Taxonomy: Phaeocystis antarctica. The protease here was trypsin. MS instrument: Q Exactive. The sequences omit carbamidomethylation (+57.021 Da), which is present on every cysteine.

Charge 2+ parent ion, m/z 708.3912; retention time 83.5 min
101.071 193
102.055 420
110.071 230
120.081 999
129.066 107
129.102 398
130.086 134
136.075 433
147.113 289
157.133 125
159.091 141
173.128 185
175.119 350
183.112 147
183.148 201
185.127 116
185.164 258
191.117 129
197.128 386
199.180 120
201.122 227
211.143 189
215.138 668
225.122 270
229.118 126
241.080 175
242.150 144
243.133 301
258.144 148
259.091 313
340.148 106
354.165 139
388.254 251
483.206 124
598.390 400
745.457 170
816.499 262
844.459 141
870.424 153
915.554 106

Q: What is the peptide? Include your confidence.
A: ELEEVAFPILQK (near certain, 99%)

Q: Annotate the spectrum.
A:
- Imm-F, 120.081
- a2, 215.138
- a1, 102.055
- y5, 598.390
- y1-H2O, 129.102
- internal EE, 259.091
- b2, 243.133
- y1, 147.113
- b2-H2O, 225.122
- y7, 816.499
- y3, 388.254
- internal EV-CO, 201.122
- internal PI-CO, 183.148
- Imm-Q, 101.071
- internal PI, 211.143
- internal EE-H2O, 241.080
- y6, 745.457
- y2-NH3, 258.144
- internal LQ, 242.150
- b3-H2O, 354.165
- y1-NH3, 130.086
- internal EV, 229.118
- b4-H2O, 483.206